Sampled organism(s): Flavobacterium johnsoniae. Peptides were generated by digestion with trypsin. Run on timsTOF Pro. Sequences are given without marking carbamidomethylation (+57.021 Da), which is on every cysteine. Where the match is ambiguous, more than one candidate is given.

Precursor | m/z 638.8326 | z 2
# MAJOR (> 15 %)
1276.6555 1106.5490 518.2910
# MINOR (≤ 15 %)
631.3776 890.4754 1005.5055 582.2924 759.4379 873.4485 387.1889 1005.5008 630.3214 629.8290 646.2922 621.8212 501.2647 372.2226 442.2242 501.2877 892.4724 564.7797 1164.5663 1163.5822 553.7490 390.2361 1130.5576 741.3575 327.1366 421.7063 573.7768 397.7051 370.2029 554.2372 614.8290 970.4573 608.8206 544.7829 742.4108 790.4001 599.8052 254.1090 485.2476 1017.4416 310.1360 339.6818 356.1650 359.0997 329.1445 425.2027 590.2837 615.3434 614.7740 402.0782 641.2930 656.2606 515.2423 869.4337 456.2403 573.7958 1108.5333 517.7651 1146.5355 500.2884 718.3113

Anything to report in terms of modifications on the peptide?
No.

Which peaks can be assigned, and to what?
390.2361 is y3, 518.2910 is y4, 631.3776 is y5, 759.4379 is y6, 890.4754 is y7, 1005.5055 is y8, 1106.5490 is y9, 1163.5822 is y10, 582.2924 is y10++, 387.1889 is b4, 646.2922 is b6, 1130.5576 is b10, 372.2226 is y3-H2O, 500.2884 is y4-H2O, 501.2647 is y4-NH3, 742.4108 is y6-NH3, 873.4485 is y7-NH3, 544.7829 is y9-H2O++, 1146.5355 is y10-NH3, 573.7768 is y10-NH3++, 741.3575 is b7-H2O, 869.4337 is b8-H2O, 629.8290 is precursor-H2O++, 630.3214 is precursor-NH3++, 1276.6555 is precursor

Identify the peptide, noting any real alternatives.
LGTDMQIQKDK, 0.99

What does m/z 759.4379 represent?
The annotation at m/z 759.4379 is y6, which stands for the last 6 residues (QIQKDK), charge 1+.